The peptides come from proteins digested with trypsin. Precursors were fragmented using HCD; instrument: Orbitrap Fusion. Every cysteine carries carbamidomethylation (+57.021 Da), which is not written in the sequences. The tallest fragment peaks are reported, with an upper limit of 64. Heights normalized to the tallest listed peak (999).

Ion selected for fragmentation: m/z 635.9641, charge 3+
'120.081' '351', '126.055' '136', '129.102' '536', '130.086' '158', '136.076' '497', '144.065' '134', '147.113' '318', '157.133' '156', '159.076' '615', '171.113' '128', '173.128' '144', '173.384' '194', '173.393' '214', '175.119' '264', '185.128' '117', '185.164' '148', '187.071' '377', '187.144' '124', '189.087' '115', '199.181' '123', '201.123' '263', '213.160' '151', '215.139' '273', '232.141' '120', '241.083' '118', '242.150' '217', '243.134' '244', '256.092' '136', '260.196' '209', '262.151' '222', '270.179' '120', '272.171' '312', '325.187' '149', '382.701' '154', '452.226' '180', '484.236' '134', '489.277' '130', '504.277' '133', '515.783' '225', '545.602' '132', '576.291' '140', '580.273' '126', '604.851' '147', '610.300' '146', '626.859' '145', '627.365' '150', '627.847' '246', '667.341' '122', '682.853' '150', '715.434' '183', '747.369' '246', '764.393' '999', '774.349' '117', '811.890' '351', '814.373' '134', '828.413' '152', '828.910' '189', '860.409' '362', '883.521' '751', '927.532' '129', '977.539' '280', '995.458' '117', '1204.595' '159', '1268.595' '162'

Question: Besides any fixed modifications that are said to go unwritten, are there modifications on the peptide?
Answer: Yes, the peptide has oxidation on M10.

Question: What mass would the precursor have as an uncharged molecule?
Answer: It comes to 1904.870 Da, via (m/z − 1.00728) × 3.

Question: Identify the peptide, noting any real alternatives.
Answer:
1) DASLNHPPYM[Oxidation]PYLESR	99%

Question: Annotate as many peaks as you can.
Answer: y1+ at 175.12 | y2+ at 262.15 | y4+ at 504.28 | y5+ at 667.34 | y6+ at 764.39 | y6++ at 382.70 | y10+ at 1268.60 | y14++ at 860.41 | b2+ at 187.07 | b9+ at 995.46 | y6-NH3+ at 747.37 | y10-CH4SO+ at 1204.60 | y14-CH4SO++ at 828.41 | b3-H2O+ at 256.09 | a2+ at 159.08 | int. SLNH at 452.23 | Imm-Y at 136.08 | y14-CH4SO++ isotope at 828.91

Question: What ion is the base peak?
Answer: That peak, m/z 764.393, is y6+: the last 6 residues (PYLESR), charge 1+.

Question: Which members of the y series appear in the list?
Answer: y1, y2, y4, y5, y6, y10 and y14.

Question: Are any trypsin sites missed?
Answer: None present.

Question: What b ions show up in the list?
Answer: b2 and b9.